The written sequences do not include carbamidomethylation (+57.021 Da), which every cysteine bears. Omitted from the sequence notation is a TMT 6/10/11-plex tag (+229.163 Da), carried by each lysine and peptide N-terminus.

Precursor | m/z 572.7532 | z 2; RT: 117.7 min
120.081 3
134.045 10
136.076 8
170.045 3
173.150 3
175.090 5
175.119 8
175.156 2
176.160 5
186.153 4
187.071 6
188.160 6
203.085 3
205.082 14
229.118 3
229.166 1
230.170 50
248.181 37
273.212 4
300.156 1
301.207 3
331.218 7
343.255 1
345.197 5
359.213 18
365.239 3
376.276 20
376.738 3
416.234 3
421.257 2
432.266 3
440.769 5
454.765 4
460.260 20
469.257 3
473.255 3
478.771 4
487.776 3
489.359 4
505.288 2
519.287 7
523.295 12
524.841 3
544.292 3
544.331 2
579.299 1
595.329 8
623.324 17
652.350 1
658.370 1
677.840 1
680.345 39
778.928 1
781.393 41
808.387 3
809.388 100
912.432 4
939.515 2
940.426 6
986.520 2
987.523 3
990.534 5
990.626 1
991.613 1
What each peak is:
- 134.045: y(1)
- 205.082: y(2)
- 359.213: b(1)
- 460.260: b(2)
- 623.324: b(3)
- 680.345: b(4)
- 809.388: b(5)
- 940.426: b(6)
- 187.071: y(2)-H2O
- 331.218: a(1)
- 432.266: a(2)
- 595.329: a(3)
- 652.350: a(4)
- 781.393: a(5)
- 912.432: a(6)
- 175.090: MA-CO internal
- 203.085: MA internal
- 136.076: imm. Y
- 230.170: cleaved tag
Best candidate: ETYGEMAD - 0.99
PTMs: only the fixed ones
Chemical formula: C45[13C]4H74N9[15N]O19S
Mass error: -3.4 ppm
Matched intensity: 65%
Protein: Albumin (ALB, P02768)
Position in protein: 106-113
Measured neutral mass: 1143.492 Da
Order taken from the database: none

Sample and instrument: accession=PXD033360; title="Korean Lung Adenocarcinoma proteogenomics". The biological material was derived from Homo sapiens. The sample: material: lung tissue; clinical group: never-smoker lung adenocarcinoma without EGFR or ALK alteration; extract: tryptic peptides, high-pH reversed-phase fraction, global proteome; fraction: 20. Protein digestion was performed with trypsin. Tandem mass spectra were obtained on Q Exactive by means of HCD fragmentation.